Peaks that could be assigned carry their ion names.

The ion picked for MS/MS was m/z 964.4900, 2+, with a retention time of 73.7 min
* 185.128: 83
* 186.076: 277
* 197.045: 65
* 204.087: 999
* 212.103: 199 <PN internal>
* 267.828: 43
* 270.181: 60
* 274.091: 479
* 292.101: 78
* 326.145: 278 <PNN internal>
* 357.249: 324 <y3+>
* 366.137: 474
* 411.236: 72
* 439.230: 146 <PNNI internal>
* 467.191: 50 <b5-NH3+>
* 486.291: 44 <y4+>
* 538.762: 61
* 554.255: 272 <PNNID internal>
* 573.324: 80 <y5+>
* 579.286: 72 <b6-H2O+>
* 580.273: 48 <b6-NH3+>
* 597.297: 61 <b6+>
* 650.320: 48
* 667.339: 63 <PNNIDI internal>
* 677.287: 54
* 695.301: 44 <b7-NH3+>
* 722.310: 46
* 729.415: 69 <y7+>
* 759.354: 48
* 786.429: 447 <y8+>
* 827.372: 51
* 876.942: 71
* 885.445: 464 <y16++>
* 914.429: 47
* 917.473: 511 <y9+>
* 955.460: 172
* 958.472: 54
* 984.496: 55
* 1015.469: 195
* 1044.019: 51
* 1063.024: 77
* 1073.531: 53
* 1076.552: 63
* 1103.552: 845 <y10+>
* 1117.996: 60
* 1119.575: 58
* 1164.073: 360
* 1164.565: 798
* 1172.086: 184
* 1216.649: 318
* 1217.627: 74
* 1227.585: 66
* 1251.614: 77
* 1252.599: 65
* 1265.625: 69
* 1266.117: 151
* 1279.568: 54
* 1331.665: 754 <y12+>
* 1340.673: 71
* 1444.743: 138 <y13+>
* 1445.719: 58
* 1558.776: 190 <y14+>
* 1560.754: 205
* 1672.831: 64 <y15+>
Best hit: GTPNNIDIWMGGVSEPLK
Assignment confidence: 99%
Not ruled out: none in contention
PTMs: none
Formula: C85H134N22O27S
Calculated mass: 1926.9509 Da
Error: +7.5 ppm
Matched intensity: 44%
Cleavages seen: 12 of 17
Protein match: Myeloperoxidase (MPO, P05164)
Position in protein: 635-652
Taxon: Homo sapiens
Neutral mass: 1926.965 Da
Residues whose order the peaks leave open: G1-T2, D7-I8, G12-V13, P16-K18

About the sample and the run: Sample species: Homo sapiens. For these spectra the fragmentation method was HCD.